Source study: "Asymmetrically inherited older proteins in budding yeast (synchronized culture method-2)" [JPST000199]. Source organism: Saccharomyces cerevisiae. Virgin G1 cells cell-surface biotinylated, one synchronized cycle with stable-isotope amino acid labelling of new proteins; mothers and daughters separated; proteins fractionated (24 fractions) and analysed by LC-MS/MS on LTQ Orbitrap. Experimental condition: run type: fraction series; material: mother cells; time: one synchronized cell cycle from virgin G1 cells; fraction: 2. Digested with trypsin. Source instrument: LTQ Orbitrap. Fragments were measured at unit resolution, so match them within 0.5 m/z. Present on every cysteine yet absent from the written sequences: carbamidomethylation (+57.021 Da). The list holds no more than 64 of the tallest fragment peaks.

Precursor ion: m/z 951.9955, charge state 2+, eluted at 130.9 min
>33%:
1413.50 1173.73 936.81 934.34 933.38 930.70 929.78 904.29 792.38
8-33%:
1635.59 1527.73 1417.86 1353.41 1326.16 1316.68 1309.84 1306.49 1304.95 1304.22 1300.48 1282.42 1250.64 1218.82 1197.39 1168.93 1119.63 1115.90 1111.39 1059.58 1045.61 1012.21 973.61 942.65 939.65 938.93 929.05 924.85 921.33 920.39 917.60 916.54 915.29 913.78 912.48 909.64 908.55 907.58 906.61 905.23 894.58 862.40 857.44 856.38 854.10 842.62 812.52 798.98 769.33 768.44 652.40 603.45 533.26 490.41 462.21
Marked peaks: 490.41 y5, 603.45 y6, 912.48 b8-H2O, 973.61 y9, 1059.58 b9, 1173.73 y11, 1304.95 y12, 1417.86 y13, 1527.73 b13
Call: EENILMSIEQLLNGATK, probability 99%
Formula: C81H139N21O29S; Error: -0.2 ppm; Explained intensity: 14%; Backbone bonds with an ion: 8 of 16; Protein: Nucleoporin NIC96 (NIC96, P34077); Location: 118-134; Taxon: Saccharomyces cerevisiae; Order not shown by the fragments: E1-I4, S7-I8, Q10-L11, G14-K17